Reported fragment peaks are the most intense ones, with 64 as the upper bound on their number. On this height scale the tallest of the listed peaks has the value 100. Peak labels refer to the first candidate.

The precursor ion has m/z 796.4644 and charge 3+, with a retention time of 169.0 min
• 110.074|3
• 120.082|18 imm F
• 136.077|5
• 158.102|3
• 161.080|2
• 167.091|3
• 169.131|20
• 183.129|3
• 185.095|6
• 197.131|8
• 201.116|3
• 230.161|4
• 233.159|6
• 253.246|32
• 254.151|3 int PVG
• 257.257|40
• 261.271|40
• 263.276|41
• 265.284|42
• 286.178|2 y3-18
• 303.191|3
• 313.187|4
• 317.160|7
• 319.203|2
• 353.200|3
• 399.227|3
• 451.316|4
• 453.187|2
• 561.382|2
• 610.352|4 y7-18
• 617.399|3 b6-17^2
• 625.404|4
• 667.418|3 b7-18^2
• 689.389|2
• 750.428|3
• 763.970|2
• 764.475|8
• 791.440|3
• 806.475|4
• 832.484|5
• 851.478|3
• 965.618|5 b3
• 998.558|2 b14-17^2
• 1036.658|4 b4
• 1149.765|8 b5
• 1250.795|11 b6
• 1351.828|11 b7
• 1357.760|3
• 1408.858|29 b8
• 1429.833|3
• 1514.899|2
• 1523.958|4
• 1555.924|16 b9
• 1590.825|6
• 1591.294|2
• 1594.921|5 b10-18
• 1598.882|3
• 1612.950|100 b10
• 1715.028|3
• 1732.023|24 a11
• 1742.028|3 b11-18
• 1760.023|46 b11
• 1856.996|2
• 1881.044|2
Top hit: [+304.2071]-K[+304.2071]LDALTTGFGFPVGAATL
Estimated probability: 0.99
Alternative assignments: nothing close
Modified residues: a TMTpro tag on the N-terminus and a TMTpro tag on K1 | Chemical formula: C99[13C]14H181N21[15N]4O30 | Share of listed intensity explained: 46% | Backbone bonds with an ion: 9 of 17 | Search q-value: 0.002 | From protein: Trifunctional enzyme subunit alpha, mitochondrial (Hadha, G3GXQ3) | Location: 570-587 | Taxon: Cricetulus griseus

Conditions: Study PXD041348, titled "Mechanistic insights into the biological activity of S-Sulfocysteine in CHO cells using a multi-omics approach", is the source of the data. Sample origin: Cricetulus griseus. Sample details: run type: fraction series; strain: CHO-K1 GS; material: cells; extract: tryptic peptides, high pH reversed-phase fraction; fraction: fraction 4. Enzyme: trypsin. The instrument used was timsTOF Pro.